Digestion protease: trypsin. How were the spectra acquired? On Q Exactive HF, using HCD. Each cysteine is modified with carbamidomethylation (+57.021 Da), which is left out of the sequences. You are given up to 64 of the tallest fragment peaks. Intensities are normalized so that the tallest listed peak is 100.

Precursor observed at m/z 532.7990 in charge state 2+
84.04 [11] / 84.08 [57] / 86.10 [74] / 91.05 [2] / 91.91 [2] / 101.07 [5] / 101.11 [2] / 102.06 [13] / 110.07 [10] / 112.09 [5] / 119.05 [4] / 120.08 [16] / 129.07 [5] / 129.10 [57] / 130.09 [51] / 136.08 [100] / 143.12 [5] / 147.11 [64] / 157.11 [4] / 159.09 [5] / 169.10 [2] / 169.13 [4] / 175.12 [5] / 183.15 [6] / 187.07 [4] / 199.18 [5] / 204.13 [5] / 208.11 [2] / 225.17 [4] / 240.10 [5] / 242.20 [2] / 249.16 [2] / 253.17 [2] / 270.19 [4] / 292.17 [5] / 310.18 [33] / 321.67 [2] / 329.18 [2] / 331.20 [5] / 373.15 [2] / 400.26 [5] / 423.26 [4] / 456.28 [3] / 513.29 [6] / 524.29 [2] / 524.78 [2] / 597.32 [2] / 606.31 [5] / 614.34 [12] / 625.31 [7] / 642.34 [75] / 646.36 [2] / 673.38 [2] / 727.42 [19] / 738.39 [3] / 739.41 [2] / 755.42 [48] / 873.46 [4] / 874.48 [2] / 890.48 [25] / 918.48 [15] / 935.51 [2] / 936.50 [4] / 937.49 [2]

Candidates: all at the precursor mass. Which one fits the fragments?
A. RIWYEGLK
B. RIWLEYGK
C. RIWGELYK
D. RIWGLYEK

C. Matched ions (b and y): 5 for A, 5 for B, 10 for C and 5 for D.

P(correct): 99%
Fragment matches:
84.04	Imm-E-H2O
84.08	Imm-K-NH3
86.10	Imm-L/I
101.11	Imm-K
102.06	Imm-E
112.09	Imm-R-NH3
129.10	y1-H2O
130.09	y1-NH3
136.08	Imm-Y
147.11	y1
159.09	Imm-W
187.07	int. GE
242.20	a2
253.17	b2-NH3
270.19	b2
292.17	y2-H2O
310.18	y2
321.67	b5(2+)
373.15	int. WGE
423.26	y3
456.28	b3
513.29	b4
614.34	a5
625.31	b5-NH3
642.34	b5
727.42	a6
738.39	b6-NH3
755.42	b6
890.48	y7-H2O
918.48	b7